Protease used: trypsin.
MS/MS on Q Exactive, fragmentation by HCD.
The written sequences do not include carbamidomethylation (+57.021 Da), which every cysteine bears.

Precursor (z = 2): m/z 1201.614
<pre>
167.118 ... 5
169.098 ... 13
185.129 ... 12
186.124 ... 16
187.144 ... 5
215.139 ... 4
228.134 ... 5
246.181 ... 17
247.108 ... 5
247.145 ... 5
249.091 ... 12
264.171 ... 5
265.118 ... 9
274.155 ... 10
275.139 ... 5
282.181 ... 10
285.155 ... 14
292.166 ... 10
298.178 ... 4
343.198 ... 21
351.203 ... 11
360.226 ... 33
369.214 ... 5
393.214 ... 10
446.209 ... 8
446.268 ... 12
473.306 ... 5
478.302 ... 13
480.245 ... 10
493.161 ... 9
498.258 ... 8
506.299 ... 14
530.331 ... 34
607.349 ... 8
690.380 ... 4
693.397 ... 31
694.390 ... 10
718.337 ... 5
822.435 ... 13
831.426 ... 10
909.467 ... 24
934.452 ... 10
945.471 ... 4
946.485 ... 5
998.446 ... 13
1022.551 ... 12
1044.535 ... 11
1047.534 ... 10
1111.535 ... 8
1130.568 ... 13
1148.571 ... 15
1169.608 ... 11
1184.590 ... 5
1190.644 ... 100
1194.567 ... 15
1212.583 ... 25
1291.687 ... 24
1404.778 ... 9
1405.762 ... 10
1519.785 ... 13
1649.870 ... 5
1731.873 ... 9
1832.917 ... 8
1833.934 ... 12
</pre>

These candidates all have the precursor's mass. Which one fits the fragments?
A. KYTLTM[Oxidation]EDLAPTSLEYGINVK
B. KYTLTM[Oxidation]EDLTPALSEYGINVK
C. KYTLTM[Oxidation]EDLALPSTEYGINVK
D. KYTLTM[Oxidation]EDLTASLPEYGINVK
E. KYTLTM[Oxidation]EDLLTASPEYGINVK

Select B (KYTLTM[Oxidation]EDLTPALSEYGINVK). Ion matches (b and y): 16 for A, 19 for B, 15 for C, 17 for D and 15 for E.

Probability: 0.99
Peak identities: 169.098 int PA; 185.129 int AL; 187.144 int TL-CO; 215.139 int TL; 228.134 int IN; 246.181 y2+; 247.108 int YT-H2O; 249.091 int TM[Oxidation]; 264.171 a2+; 265.118 int YT; 274.155 b2-H2O+; 275.139 b2-NH3+; 282.181 int PAL; 285.155 int GIN; 292.166 b2+; 343.198 y3-NH3+; 360.226 y3+; 369.214 int PALS; 393.214 b3+; 473.306 y4+; 478.302 a4+; 493.161 int TM[Oxidation]ED; 498.258 int PALSE; 506.299 b4+; 530.331 y5+; 607.349 b5+; 690.380 b6-CH4SO+; 693.397 y6+; 822.435 y7+; 909.467 y8+; 934.452 b8-CH4SO+; 998.446 b8+; 1022.551 y9+; 1047.534 b9-CH4SO+; 1111.535 b9+; 1169.608 prec-CH4SO++; 1184.590 a10+; 1190.644 y11+; 1194.567 b10-H2O+; 1212.583 b10+; 1291.687 y12+; 1404.778 y13+; 1519.785 y14+; 1731.873 y16-CH4SO+; 1832.917 y17-CH4SO+; 1833.934 y17-CH4SO+ isotope